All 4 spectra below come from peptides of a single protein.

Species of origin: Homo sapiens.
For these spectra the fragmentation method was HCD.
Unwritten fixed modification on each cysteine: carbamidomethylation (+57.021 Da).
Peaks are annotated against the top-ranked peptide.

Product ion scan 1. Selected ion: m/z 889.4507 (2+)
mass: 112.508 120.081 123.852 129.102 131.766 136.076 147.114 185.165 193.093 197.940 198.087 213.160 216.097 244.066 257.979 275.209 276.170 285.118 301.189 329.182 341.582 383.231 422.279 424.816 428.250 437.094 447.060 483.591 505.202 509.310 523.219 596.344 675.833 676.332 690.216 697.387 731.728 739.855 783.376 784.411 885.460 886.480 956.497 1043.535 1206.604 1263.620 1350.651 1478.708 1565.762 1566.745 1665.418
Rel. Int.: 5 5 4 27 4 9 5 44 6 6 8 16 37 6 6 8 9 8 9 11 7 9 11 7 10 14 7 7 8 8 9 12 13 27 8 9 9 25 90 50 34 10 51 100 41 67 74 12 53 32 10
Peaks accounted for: y1 +K 147.114; y2 +K 275.209; y3 +F 422.279; y4 +S 509.310; y5 +S 596.344; y6 +T 697.387; y7 +S 784.411; y8 +T 885.460; y9 +A 956.497; y10 +S 1043.535; y11 +Y 1206.604; y12 +G 1263.620; y13 +S 1350.651; y13++ 675.833; y15 +GA 1478.708; y15++ 739.855; y16 +S 1565.762; y16++ 783.376; b2 +LV 213.160; b5 +SGA 428.250; y1-H2O 129.102; a2 185.165; int SGA-H2O 198.087; int SGA 216.097; int FK 276.170; F immonium 120.081; Y immonium 136.076
Candidate sequences:
* LVSGASGYSATSTSSFKK (0.99)

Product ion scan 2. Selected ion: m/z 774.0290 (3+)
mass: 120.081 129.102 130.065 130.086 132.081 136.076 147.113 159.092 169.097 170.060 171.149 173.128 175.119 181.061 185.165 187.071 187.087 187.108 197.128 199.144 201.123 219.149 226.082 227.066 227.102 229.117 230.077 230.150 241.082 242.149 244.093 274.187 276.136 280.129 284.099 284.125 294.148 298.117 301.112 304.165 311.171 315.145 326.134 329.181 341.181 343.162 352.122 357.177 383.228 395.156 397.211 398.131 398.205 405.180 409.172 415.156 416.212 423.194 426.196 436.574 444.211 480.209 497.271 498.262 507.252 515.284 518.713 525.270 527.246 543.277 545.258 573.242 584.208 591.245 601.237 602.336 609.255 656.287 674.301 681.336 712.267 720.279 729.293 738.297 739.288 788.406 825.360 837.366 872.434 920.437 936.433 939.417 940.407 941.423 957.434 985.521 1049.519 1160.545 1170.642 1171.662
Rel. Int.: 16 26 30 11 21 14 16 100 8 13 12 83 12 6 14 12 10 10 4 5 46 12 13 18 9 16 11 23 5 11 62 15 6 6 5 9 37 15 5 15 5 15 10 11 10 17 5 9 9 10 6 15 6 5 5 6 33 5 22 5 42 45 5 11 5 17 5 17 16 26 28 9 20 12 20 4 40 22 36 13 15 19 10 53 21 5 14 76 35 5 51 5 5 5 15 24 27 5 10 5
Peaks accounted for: y1 +K 147.113; y2 +M[+15.9949] 294.148; y3 +E 423.194; y4 +G 480.209; y5 +E 609.255; y6 +E 738.297; y7 +V 837.366; y8 +V 936.433; y9 +L 1049.519; b2 +SL 201.123; b3 +Q 329.181; b4 +D 444.211; b5 +V 543.277; b10 957.434; y1-H2O 129.102; y1-NH3 130.086; y2-CH4SO 230.150; y2-H2O 276.136; y3-H2O 405.180; y5-CH4SO 545.258; y5-H2O 591.245; y6-CH4SO 674.301; y8-CH4SO 872.434; y9-CH4SO 985.521; y10-NH3 1160.545; b3-H2O 311.171; b4-H2O 426.196; b10-H2O 939.417; b10-NH3 940.407; a2 173.128; a4 416.212; a5 515.284; int VV-CO 171.149; int DA 187.071; int VV 199.144; int VE 229.117; int GGD 230.077; int LQ 242.149; int QD 244.093; int DAN 301.112; int WQ 315.145; int QDV 343.162; int LQD 357.177; W immonium 159.092
Candidate sequences:
* SLQDVGGDANWQLVVEEGEM[+15.9949]K (0.99)

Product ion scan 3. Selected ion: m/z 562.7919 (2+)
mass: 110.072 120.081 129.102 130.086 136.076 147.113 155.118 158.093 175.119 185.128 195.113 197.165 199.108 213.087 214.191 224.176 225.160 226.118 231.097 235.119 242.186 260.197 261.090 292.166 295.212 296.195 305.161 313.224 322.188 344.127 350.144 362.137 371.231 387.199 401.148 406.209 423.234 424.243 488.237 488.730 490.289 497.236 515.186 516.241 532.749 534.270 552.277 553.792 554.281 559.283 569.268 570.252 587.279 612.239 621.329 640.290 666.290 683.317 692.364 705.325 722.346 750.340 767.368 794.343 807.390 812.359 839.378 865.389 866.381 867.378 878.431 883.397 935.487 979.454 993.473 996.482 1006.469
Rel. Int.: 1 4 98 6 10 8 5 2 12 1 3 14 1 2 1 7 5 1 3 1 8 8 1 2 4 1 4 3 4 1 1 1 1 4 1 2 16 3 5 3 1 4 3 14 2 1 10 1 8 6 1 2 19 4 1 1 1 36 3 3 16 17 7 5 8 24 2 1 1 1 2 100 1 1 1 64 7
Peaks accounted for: y1 +R 175.119; y2 +F 322.188; y3 +T 423.234; y4 +E 552.277; y5 +M 683.317; y6 +E 812.359; y7 +A 883.397; y8 +L 996.482; b2 +KL 242.186; b3 +A 313.224; y1-NH3 158.093; y2-NH3 305.161; y3-NH3 406.209; y4-H2O 534.270; y5-NH3 666.290; y6-H2O 794.343; y7-H2O 865.389; y8-NH3 979.454; b2-H2O 224.176; b2-NH3 225.160; b3-H2O 295.212; b3-NH3 296.195; a2 214.191; parent-H2O++ 553.792; parent-NH3++ 554.281; int LA 185.128; int ET-H2O 213.087; int ET 231.097; int EM 261.090; int MET-H2O 344.127; int MET 362.137; F immonium 120.081
Candidate sequences:
* KLAEMETFR (0.99)

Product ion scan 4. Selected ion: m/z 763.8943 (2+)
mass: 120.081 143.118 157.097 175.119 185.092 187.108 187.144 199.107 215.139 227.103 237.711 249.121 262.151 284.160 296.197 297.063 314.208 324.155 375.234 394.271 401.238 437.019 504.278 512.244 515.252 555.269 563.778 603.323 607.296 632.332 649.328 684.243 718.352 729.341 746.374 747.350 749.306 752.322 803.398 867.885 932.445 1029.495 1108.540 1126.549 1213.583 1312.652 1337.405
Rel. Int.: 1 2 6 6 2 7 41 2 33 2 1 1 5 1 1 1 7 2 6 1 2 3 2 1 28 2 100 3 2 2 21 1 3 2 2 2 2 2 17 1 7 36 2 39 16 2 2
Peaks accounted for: y1 +R 175.119; y2 +S 262.151; y3 +I 375.234; y4 +E 504.278; y5 +Q 632.332; y6 +N 746.374; y7 +G 803.398; y8 +E 932.445; y9 +P 1029.495; y9++ 515.252; y10 +P 1126.549; y10++ 563.778; y11 +S 1213.583; y11++ 607.296; y12 +V 1312.652; b2 +TL 215.139; b3 +V 314.208; b4 +S 401.238; y10-H2O 1108.540; y10-NH3++ 555.269; b3-H2O 296.197; a2 187.144; int SP-CO 157.097; int SP 185.092; int VS 187.108; int PE-CO 199.107; int PE 227.103; int VSP 284.160; int PPE 324.155
Candidate sequences:
* TLVSPPEGNQEISR (0.99)

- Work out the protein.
  Ceramide transfer protein (CERT1, Q9Y5P4).

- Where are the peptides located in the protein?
  LVSGASGYSATSTSSFKK (136-153), KLAEMETFR (160-168), SLQDVGGDANWQLVVEEGEMK (408-428), TLVSPPEGNQEISR (557-570).

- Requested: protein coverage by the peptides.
  Of 624 residues, they cover 62 (10%).